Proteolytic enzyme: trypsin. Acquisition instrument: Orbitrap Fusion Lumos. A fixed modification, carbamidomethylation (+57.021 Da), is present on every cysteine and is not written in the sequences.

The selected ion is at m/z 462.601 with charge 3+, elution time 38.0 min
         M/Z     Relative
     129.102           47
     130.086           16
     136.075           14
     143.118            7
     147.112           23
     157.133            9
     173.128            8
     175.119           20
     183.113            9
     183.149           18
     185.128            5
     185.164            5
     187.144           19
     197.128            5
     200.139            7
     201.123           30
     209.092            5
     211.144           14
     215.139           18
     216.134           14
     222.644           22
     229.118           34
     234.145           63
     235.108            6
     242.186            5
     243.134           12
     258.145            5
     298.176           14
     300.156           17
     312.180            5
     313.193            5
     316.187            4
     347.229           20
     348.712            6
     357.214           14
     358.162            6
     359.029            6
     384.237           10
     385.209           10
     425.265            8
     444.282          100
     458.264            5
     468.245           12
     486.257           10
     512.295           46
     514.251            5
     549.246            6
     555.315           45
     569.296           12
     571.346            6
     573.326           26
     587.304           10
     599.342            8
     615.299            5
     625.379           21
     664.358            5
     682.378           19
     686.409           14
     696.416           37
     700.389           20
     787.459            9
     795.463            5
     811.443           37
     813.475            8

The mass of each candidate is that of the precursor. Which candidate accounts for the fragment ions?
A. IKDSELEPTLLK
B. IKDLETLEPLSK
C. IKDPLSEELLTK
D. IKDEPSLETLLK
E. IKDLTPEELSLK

The peptide is IKDLETLEPLSK (B). Matched b and y ion counts: 4 for A, 13 for B, 3 for C, 5 for D and 5 for E.

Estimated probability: 0.98
Matched peaks:
m/z 129.102: y1-H2O
m/z 130.086: y1-NH3
m/z 147.112: y1
m/z 173.128: internal LS-CO
m/z 183.113: internal LS-H2O
m/z 183.149: internal PL-CO
m/z 187.144: internal TL-CO
m/z 197.128: internal TL-H2O
m/z 201.123: internal LS
m/z 211.144: internal PL
m/z 215.139: internal TL
m/z 216.134: y2-H2O
m/z 222.644: y4++
m/z 229.118: internal DL
m/z 234.145: y2
m/z 242.186: b2
m/z 243.134: internal LE
m/z 298.176: internal PLS
m/z 347.229: y3
m/z 357.214: b3
m/z 358.162: internal DLE
m/z 444.282: y4
m/z 486.257: internal KDLE
m/z 555.315: y5-H2O
m/z 571.346: a5
m/z 573.326: y5
m/z 599.342: b5
m/z 682.378: b6-H2O
m/z 686.409: y6
m/z 700.389: b6
m/z 787.459: y7
m/z 795.463: b7-H2O
m/z 813.475: b7